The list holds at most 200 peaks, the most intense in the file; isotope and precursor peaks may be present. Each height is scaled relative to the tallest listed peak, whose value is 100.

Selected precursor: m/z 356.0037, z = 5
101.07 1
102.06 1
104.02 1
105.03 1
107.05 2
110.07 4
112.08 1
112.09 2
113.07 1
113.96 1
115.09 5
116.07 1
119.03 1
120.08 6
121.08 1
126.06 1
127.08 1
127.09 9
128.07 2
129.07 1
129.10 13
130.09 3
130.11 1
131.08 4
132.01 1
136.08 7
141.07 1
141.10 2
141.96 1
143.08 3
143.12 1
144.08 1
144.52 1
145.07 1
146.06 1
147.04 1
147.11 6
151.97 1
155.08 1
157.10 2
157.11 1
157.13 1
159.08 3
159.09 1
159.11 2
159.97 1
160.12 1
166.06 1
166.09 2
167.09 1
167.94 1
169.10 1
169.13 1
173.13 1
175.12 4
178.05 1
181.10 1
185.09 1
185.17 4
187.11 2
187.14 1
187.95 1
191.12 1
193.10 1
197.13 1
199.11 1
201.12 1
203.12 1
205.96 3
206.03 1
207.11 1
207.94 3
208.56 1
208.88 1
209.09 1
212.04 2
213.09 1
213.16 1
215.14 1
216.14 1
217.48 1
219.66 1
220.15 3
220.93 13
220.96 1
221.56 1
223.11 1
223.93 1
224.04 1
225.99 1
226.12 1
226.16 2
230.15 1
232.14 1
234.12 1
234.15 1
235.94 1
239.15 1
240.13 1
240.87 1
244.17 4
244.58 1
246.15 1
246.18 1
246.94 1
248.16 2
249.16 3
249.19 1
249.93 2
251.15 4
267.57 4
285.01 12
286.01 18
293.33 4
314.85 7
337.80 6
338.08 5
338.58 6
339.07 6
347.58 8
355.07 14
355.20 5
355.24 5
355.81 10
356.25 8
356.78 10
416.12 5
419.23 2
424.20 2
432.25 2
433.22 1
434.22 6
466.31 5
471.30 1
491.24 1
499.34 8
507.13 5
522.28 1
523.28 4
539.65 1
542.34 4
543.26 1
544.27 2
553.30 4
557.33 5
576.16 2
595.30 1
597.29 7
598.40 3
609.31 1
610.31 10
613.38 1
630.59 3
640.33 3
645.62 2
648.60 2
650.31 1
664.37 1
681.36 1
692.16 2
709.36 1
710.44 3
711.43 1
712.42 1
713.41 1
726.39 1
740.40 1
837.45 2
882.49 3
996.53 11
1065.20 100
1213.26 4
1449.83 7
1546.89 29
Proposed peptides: {"AASPARPASEKPAAAKPR": "90%"}
Formula: C76H130N26O23
Matched intensity: 10%
Bond coverage: 8 of 17
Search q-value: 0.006
Precursor neutral mass: 1774.982 Da
Annotation: 102.06 Imm-E | 112.09 Imm-R-NH3 | 115.09 a(2) | 143.08 b(2) | 157.11 y(1)-H2O | 175.12 y(1) | 471.30 y(4) | 542.34 y(5) | 613.38 y(6) | 710.44 y(7) | 1449.83 y(14) | 1546.89 y(15)

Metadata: The digesting enzyme was trypsin. Multiply charged fragments may be listed at their singly charged m/z, since the data were charge-deconvoluted.